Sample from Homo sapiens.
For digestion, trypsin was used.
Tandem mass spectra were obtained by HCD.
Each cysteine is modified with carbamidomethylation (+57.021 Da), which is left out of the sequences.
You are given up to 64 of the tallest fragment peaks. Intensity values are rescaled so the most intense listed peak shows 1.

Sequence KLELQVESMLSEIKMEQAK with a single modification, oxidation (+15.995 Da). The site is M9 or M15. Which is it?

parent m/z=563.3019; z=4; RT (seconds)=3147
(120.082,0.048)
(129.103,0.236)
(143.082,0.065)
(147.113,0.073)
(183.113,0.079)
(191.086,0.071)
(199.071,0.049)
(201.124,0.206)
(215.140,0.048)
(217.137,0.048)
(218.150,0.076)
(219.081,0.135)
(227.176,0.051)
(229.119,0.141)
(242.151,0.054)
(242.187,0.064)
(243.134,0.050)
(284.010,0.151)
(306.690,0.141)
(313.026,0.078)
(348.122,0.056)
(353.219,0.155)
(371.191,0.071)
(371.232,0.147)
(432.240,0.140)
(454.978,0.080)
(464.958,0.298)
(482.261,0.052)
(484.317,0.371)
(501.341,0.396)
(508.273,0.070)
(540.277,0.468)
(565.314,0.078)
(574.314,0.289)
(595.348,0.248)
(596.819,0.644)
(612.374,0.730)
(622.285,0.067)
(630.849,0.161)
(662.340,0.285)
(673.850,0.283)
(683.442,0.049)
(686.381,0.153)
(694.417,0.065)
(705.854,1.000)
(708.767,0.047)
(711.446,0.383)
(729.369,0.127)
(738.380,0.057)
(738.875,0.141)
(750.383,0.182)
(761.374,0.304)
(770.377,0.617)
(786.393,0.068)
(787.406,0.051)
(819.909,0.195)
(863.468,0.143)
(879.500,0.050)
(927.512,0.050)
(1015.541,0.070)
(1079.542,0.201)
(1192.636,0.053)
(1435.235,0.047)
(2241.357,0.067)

The position is M15, as in KLELQVESMLSEIKM(+15.99)EQAK. With the modification on M15 there is a fit to y9++ at 540.277, y10++ at 596.819 and y9 at 1079.542; with it on M9 there is not.

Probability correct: 0.99
Peaks accounted for:
- y12++, 705.854
- b5, 612.374
- y10++, 596.819
- y13++, 770.377
- y9++, 540.277
- b6, 711.446
- b4, 484.317
- y13-H2O++, 761.374
- y11++, 662.340
- y12-CH4SO++, 673.850
- b5-NH3, 595.348
- y1-H2O, 129.103
- y2-NH3, 201.124
- y9, 1079.542
- y14++, 819.909
- y6, 750.383
- b3-H2O, 353.219
- y6-CH4SO, 686.381
- b3, 371.232
- y7, 863.468
- b5++, 306.690
- internal VE, 229.119
- y7++, 432.240
- internal SM, 219.081
- y2, 218.150
- y1, 147.113
- internal ELQ, 371.191
- internal SM-CO, 191.086
- y9-CH4SO++, 508.273
- y9-CH4SO, 1015.541
- y5, 622.285
- b6-NH3, 694.417
- b2, 242.187
- y13-CH4SO++, 738.380
- internal ESM, 348.122
- internal LQ, 242.151
- y10, 1192.636
- b8, 927.512
- internal LE, 243.134
- internal LE-CO, 215.140